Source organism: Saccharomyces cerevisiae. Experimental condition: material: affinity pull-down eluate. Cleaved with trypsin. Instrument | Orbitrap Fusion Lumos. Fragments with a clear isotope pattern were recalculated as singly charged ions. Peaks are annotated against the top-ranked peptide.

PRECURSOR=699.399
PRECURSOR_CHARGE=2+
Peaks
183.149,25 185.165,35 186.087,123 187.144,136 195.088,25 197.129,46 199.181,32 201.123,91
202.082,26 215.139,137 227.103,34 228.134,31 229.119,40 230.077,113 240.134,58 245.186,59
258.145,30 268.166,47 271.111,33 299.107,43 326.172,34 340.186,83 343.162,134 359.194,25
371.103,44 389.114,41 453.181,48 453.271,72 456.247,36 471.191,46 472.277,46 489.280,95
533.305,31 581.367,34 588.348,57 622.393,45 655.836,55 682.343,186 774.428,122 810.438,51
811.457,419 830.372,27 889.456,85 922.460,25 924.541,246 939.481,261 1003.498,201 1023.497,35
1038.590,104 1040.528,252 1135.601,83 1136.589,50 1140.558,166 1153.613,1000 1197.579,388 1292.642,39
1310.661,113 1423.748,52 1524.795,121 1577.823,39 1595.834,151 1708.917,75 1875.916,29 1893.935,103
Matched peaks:
245.186 y2
215.139 b2
472.277 b4
811.457 b7
924.541 b8
1038.590 b9
1153.613 b10
456.247 y4-H2O
197.129 b2-H2O
326.172 b3-H2O
1135.601 b10-H2O
1136.589 b10-NH3
187.144 a2
340.186 internal PEL
343.162 internal IND
359.194 internal TEK
453.271 internal PELI
682.343 internal PELIND
Call: ITEKPELINDIL
Reliability: 99%
Modified residues: none
Elemental formula: C63H108N14O21
Monoisotopic mass: 1396.7813 Da
Explained intensity: 44%
Bonds covered: 6 of 11
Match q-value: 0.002
Organism: Saccharomyces cerevisiae
Neutral mass: 1396.783 Da
Cleavage: one end was not made by the enzyme